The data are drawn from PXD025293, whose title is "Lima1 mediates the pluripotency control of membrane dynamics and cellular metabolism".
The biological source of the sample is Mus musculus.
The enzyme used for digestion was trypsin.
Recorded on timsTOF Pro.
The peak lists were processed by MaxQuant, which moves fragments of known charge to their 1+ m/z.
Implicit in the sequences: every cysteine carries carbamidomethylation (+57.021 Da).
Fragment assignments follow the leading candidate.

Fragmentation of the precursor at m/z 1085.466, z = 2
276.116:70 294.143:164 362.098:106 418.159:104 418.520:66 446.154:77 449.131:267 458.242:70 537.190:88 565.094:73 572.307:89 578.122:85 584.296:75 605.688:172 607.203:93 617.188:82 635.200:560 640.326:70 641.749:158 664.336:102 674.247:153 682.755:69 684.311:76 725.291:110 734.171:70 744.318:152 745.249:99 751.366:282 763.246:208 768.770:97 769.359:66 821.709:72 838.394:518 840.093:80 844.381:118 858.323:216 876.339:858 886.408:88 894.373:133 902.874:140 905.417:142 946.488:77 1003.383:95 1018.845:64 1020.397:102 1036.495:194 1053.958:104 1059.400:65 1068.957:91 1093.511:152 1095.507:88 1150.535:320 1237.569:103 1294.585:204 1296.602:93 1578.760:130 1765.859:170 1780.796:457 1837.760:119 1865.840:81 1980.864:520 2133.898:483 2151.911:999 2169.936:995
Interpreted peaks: 294.143: y2 +M[+15.9949]K, 664.336: y5 +EQI, 751.366: y6 +S, 838.394: y7 +S, 1036.495: y9 +PT, 1093.511: y10 +G, 1150.535: y11 +G, 1237.569: y12 +S, 1294.585: y13 +G, 1865.840: y19, 1980.864: y20 +D, 362.098: b3 +[+42.0106]-M[+15.9949]DG, 449.131: b4 +S, 635.200: b6 +GE, 763.246: b7 +Q, 876.339: b8 +L, 1020.397: b10 +GS, 617.188: b6-18, 745.249: b7-18, 858.323: b8-18, 1003.383: b10-17, 1059.400: b11-18, 607.203: a6, 276.116: int(TSS)
Peptide call: [+42.0106]-M[+15.9949]DGSGEQLGSGGPTSSEQIM[+15.9949]K (0.99)
Elemental formula: C85H140N24O38S2 | Bonds covered: 15 of 20 | Residues the ladder does not order: G5-E6, P13-T14, E17-I19, M20-K21